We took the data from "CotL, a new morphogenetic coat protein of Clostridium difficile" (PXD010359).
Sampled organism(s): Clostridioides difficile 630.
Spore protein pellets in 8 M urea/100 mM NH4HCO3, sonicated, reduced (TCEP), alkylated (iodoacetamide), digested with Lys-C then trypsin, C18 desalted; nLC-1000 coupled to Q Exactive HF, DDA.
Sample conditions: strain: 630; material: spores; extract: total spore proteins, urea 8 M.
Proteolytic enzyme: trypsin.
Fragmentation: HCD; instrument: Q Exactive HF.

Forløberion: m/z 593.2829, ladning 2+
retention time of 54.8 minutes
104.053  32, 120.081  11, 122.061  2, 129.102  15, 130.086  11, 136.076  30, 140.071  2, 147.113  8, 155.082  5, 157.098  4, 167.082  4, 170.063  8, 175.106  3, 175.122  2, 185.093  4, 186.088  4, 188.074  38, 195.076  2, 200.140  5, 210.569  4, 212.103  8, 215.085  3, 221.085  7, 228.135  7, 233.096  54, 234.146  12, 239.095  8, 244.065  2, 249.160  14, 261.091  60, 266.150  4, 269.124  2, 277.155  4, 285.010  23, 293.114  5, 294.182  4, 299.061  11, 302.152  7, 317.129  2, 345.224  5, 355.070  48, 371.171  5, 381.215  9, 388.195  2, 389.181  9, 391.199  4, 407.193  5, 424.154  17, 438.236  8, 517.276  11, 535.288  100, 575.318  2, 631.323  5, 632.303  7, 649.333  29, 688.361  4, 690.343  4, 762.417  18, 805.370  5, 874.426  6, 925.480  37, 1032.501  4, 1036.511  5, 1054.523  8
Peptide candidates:
* MEYLNPGFSK 99%
Molecular formula: C54H80N12O16S | Monoisotopic mass: 1184.5536 Da | Matched intensity: 71% | Precursor neutral mass: 1184.551 Da
Labelled peaks:
ion	m/z
y1 +K	147.11
y2 +S	234.15
y3 +F	381.22
y4 +G	438.24
y5 +P	535.29
y6 +N	649.33
y7 +L	762.42
y8 +Y	925.48
y9 +E	1054.52
b2 +ME	261.09
b3 +Y	424.15
y1-H2O	129.10
y1-NH3	130.09
y5-H2O	517.28
y6-H2O	631.32
y6-NH3	632.30
y9-H2O	1036.51
a2	233.10
PG internal	155.08
LN-CO internal	200.14
NP internal	212.10
LN internal	228.14
YL-CO internal	249.16
NPG internal	269.12
YL internal	277.16
EY internal	293.11
PGF internal	302.15
PGFS internal	389.18
YLN internal	391.20
immonium M	104.05
immonium F	120.08
immonium Y	136.08